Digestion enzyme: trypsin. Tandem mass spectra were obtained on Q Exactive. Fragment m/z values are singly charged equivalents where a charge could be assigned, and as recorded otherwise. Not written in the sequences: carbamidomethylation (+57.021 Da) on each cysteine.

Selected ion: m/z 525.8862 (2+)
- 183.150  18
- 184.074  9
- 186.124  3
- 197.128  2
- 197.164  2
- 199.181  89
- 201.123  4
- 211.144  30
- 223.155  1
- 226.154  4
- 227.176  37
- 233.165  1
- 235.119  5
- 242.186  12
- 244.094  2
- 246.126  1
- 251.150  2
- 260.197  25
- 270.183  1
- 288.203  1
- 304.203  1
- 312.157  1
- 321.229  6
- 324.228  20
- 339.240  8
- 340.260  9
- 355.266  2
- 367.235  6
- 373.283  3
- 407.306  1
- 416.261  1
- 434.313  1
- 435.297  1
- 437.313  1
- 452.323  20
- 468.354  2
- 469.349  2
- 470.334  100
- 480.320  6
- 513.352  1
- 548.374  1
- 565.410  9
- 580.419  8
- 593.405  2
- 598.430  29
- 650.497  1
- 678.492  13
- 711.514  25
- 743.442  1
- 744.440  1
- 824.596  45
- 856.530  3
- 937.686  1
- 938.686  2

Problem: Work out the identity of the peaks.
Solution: y2 (260.197), y3 (373.283), y4 (470.334), y5 (598.430), y6 (711.514), y7 (824.596), y8 (937.686), y8²⁺ (469.349), b2 (227.176), b3 (340.260), b6 (678.492), y2-H2O (242.186), y4-H2O (452.323), a2 (199.181), a6 (650.497), int. PI-CO (183.150), int. PI (211.144), int. KP (226.154), int. PII (324.228), int. LKP (339.240), int. ILLK (468.354)

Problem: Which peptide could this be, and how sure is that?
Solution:
1) IILLKPIIK (prob. 99%)

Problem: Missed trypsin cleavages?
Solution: There are none.